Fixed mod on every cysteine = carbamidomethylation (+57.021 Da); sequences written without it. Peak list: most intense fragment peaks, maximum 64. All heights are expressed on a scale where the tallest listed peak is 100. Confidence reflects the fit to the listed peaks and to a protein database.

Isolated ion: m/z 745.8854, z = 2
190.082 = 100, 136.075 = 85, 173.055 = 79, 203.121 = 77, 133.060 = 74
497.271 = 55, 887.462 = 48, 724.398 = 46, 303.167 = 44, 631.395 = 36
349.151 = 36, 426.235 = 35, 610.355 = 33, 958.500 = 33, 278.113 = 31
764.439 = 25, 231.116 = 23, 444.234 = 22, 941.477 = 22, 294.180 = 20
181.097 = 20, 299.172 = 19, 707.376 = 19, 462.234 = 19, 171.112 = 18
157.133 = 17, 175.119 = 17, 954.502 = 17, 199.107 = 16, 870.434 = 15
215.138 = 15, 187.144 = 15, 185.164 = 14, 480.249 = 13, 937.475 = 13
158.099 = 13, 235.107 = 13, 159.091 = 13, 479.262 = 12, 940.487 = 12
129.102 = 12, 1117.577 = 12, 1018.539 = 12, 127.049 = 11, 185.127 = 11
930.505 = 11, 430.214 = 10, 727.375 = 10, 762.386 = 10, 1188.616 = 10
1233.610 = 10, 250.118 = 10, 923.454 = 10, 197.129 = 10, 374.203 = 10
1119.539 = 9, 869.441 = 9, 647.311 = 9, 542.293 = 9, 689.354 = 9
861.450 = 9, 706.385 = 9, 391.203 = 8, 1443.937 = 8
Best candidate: MVPTINAINYALGN
Certainty: 0.99
Modified residues: none | Molecular formula: C66H107N17O20S | Calculated mass: 1489.7599 Da | Precursor error: -2.4 ppm | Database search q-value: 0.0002 | Protein match: RPE-retinal G protein-coupled receptor (RGR, P47804) | Taxon: Homo sapiens | Measured neutral mass: 1489.756 Da | Termini: one end was not made by the enzyme | Stretches of unproven order: M1-V2, P3-I5, N6-A7, I8-N9
Peak annotations: 190.082 -> y2, 136.075 -> imm(Y), 173.055 -> y2-NH3, 203.121 -> a2, 133.060 -> y1, 497.271 -> PTINA internal, 303.167 -> y3, 349.151 -> NYA internal, 426.235 -> PTIN internal, 610.355 -> PTINAI internal, 231.116 -> b2, 299.172 -> INA internal, 462.234 -> AINY internal, 954.502 -> b9, 937.475 -> b9-NH3, 1117.577 -> b10, 727.375 -> b7, 1188.616 -> b11, 374.203 -> y4, 542.293 -> b5

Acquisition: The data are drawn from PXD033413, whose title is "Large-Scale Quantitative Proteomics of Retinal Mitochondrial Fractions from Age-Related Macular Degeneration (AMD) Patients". The sample comes from Homo sapiens. Experimental condition: material: retinal pigment epithelium, organelle-enriched fraction; clinical group: early AMD (Minnesota Grading System stage 2). Digestion protease: trypsin. Note that the instrument was Orbitrap Fusion Lumos.